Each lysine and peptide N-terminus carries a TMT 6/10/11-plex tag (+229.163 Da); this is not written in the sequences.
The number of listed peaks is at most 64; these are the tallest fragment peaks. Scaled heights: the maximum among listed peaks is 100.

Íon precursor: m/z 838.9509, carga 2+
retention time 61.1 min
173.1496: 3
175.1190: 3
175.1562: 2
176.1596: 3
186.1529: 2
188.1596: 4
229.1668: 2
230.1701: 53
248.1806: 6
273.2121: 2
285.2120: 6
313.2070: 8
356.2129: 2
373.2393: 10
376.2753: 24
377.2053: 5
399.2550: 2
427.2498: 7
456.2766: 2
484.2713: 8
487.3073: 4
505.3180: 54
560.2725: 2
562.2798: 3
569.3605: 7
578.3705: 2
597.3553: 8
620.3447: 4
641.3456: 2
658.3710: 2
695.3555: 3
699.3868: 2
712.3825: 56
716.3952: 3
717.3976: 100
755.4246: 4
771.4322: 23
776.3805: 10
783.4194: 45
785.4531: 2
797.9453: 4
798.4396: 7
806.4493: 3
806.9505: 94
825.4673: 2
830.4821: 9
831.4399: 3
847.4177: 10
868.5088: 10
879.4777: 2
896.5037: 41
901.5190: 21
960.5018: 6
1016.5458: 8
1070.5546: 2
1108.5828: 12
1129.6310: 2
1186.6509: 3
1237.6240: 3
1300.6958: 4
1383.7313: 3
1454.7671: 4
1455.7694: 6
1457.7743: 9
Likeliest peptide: M[Oxidation]NGLDAIPDEK
Posterior probability: 99%
PTMs: oxidation on M1 | Calculated mass: 1675.8857 Da | Precursor mass error: +0.9 ppm | Matched intensity: 78% | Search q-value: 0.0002 | Precursor neutral mass: 1675.887 Da | Stretches of unproven order: none
Ions assigned:
| m/z | ion |
|---|---|
| 717.3976 | y4 |
| 806.9505 | precursor-CH4SO 2+ |
| 712.3825 | b5-CH4SO |
| 505.3180 | y2 |
| 230.1701 | cleaved tag |
| 783.4194 | b6-CH4SO |
| 896.5037 | b7-CH4SO |
| 376.2753 | y1 |
| 901.5190 | y6 |
| 1108.5828 | b9-CH4SO |
| 776.3805 | b5 |
| 847.4177 | b6 |
| 830.4821 | y5 |
| 597.3553 | b4-CH4SO |
| 484.2713 | b3-CH4SO |
| 1016.5458 | y7 |
| 427.2498 | b2-CH4SO |
| 960.5018 | b7 |
| 377.2053 | b1 |
| 487.3073 | y2-H2O |
| 620.3447 | y3 |
| 1300.6958 | y10 |
| 1186.6509 | y9 |
| 1237.6240 | b10-CH4SO |
| 699.3868 | y4-H2O |
| 1129.6310 | y8 |

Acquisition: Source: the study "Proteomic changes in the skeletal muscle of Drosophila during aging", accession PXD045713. The sample was sourced from Drosophila melanogaster. Sample conditions: run type: fraction series; strain: w1118; material: thorax (skeletal muscle), male; mixed conditions: age 1 week and 8 weeks; fraction: 12. Peptides were produced with trypsin as the protease. Fragmentation by HCD; spectra measured on Orbitrap Fusion.